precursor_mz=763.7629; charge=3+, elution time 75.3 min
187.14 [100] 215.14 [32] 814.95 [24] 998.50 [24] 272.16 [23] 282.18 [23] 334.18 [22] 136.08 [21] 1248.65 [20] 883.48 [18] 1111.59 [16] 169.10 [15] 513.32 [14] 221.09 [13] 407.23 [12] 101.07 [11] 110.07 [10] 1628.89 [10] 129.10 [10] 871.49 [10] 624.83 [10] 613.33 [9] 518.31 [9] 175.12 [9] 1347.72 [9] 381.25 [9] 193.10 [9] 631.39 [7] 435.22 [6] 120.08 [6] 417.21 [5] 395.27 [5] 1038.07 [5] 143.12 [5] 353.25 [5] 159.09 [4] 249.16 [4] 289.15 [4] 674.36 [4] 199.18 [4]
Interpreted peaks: 187.14 a2 | 215.14 b2 | 814.95 y14++ | 998.50 y8 | 272.16 b3 | 282.18 int(LPA) | 334.18 int(LGY) | 136.08 Imm-Y | 1248.65 y10 | 883.48 y7 | 1111.59 y9 | 169.10 int(PA) | 513.32 y4 | 221.09 int(GY) | 407.23 a4 | 101.07 Imm-Q | 110.07 Imm-H | 1628.89 y14 | 871.49 y15++ | 624.83 y10++ | 518.31 int(PAIVH) | 175.12 y1 | 1347.72 y11 | 381.25 int(PAIV) | 193.10 int(GY-CO) | 631.39 int(PAIVHI) | 435.22 b4 | 417.21 b4-H2O | 395.27 int(ILPA) | 1038.07 y18++ | 674.36 y11++
Top hit: TLGYILPAIVHIN[+0.9840]NQQPLQR
ID confidence: very strong
Modifications: deamidation on N13
Chemical formula: C104H169N29O29
Calculated monoisotopic mass: 2288.2641 Da
Error: +1.2 ppm
Share of listed intensity explained: 91%
Residues the ladder does not order: T1-L2, P7-I9, N14-Q16, P17-Q19

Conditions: Source organism: Drosophila melanogaster. Enzyme: trypsin. Fragmentation was carried out by HCD, with Q Exactive as the instrument.